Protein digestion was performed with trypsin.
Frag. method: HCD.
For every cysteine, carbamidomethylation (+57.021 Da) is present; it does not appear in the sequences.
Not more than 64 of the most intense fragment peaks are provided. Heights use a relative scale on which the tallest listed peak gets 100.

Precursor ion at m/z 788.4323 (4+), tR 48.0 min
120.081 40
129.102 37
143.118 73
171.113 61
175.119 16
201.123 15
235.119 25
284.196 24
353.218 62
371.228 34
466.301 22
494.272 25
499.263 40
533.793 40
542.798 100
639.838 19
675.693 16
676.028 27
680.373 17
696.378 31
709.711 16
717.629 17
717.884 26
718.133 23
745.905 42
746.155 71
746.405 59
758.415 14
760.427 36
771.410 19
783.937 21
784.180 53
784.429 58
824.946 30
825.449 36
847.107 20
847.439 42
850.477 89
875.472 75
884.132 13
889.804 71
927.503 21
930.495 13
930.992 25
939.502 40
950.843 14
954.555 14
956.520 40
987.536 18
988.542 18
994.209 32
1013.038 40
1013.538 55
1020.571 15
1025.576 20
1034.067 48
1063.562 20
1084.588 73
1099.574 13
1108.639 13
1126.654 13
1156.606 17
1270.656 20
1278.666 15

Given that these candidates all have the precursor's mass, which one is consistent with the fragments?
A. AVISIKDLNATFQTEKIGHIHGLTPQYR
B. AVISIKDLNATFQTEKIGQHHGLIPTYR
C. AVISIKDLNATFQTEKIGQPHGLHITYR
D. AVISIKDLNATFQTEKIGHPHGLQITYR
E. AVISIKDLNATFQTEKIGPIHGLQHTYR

Candidate D, AVISIKDLNATFQTEKIGHPHGLQITYR. Looking at matched b and y ions, we get 24 for A, 21 for B, 21 for C, 27 for D and 21 for E.

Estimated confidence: almost certain
Assigned peaks: [(542.798, "y9(2+)"), (850.477, "y7"), (875.472, "y15(2+)"), (143.118, "a2"), (1084.588, "y9"), (746.155, "y26(4+) 13C"), (889.804, "y23(3+)"), (353.218, "b4-H2O"), (171.113, "b2"), (746.405, "y26(4+) 13C2"), (784.429, "p-NH3(4+) 13C"), (1013.538, "y17(2+) 13C"), (784.180, "p-NH3(4+)"), (1034.067, "b19(2+)"), (847.439, "y22(3+) 13C"), (745.905, "y26(4+)"), (120.081, "F immonium"), (533.793, "y9-H2O(2+)"), (939.502, "y16(2+)"), (1013.038, "y17(2+)"), (760.427, "y13(2+)"), (825.449, "y14(2+) 13C"), (371.228, "b4"), (994.209, "y26(3+)"), (696.378, "y12(2+)"), (824.946, "y14(2+)"), (676.028, "y17(3+) 13C"), (717.884, "y25(4+) 13C"), (494.272, "y8(2+)"), (235.119, "internal HP"), (930.992, "y16-NH3(2+)"), (284.196, "b3"), (718.133, "y25(4+) 13C2"), (466.301, "b5-H2O"), (927.503, "y24(3+)"), (1063.562, "y18(2+)"), (847.107, "y22(3+)"), (639.838, "y11(2+)"), (987.536, "y8"), (988.542, "y8 13C"), (680.373, "y5"), (717.629, "y25(4+)"), (175.119, "y1"), (675.693, "y17(3+)"), (201.123, "internal IS"), (1278.666, "y11"), (954.555, "b9"), (930.495, "y16-H2O(2+)"), (1108.639, "b11-H2O"), (1126.654, "b11")]